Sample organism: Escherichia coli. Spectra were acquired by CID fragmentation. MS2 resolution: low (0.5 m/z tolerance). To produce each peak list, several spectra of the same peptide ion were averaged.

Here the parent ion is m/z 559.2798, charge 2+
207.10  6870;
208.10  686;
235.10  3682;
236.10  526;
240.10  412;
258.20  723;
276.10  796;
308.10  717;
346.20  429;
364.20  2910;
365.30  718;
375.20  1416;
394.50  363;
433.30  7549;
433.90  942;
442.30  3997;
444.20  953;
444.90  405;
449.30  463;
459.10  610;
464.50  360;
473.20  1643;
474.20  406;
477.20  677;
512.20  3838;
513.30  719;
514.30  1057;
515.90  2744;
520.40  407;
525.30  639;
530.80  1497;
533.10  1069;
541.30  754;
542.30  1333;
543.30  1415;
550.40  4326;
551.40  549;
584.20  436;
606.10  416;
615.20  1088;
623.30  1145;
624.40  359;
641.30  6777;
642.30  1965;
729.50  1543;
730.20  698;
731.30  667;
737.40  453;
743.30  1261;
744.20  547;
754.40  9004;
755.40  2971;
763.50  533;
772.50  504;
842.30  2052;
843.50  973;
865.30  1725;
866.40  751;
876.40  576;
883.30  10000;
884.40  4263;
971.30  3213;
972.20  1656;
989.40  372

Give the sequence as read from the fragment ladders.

Since the precursor at m/z 559.2798 has charge 2+, its neutral mass is 1116.545 Da.

The y ladder begins at 19.018 (water plus a proton) and is read from the C-terminus:
y2 276.10: +257.08 = possibly A + W, or E + K/Q, or R + T (order not shown)
y3 375.20: +99.10 = V
y4 512.20: +137.00 = H
y5 641.30: +129.10 = E
y6 754.40: +113.10 = L/I
y7 883.30: +128.90 = E
Between the last y ion and the whole peptide (MH+): 234.25 = an open gap

b ladder as read from the N-terminus, with a proton (1.007) as the base:
b ion 235.10: +234.09 = an open gap
b ion 364.20: +129.10 = E
b ion 477.20: +113.00 = L/I
b ion 606.10: +128.90 = E
b ion 743.30: +137.20 = H
b ion 842.30: +99.00 = V
b ion 971.30: +129.00 = E
Spacing between the final b ion and MH+ minus water: 128.24 = K/Q

Together the steps give [234.09 Da]ELEHVE(K/Q), with each open stretch written as its mass. Read L as L or I.

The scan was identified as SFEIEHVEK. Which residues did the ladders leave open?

- SF: calculated 234.100, observed 234.09
Calculated mass 1116.545 Da; observed 1116.545 Da.

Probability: 99%
Annotation:
y2: 276.10
y3: 375.20
y4: 512.20
y5: 641.30
y6: 754.40
y7: 883.30
y7²⁺: 442.30
y8²⁺: 515.90
b2: 235.10
b3: 364.20
b4: 477.20
b5: 606.10
b6: 743.30
b7: 842.30
b8: 971.30
y2-H2O: 258.20
y5-H2O: 623.30
y6-NH3: 737.40
b3-H2O: 346.20
b4-H2O: 459.10
a2: 207.10
a4: 449.30
parent-H2O²⁺: 550.40
b3+i: 365.30
y4+i: 513.30
y5-H2O+i: 624.40
y5+i: 642.30
b6+i: 744.20
y6+i: 755.40
y7+i: 884.40
b8+i: 972.20